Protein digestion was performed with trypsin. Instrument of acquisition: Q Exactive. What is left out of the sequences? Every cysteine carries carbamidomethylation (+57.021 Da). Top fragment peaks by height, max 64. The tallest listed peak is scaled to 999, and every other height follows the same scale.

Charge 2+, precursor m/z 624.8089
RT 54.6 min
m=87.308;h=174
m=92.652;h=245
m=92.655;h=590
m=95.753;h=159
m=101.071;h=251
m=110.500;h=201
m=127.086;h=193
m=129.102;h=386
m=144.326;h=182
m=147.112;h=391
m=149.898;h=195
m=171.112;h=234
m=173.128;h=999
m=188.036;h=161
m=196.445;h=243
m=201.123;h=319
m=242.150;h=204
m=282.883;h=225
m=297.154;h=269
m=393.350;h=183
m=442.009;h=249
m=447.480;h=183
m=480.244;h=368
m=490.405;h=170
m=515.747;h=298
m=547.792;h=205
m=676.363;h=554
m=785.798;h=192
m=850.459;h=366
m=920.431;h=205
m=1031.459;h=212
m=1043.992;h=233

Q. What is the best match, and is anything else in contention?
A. SLQDEPVEGFK 99%

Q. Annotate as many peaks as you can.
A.
147.112 → y1
480.244 → y4
676.363 → y6
920.431 → y8
201.123 → b2
129.102 → y1-H2O
1031.459 → y9-NH3
515.747 → y9-H2O++
173.128 → a2
101.071 → imm Q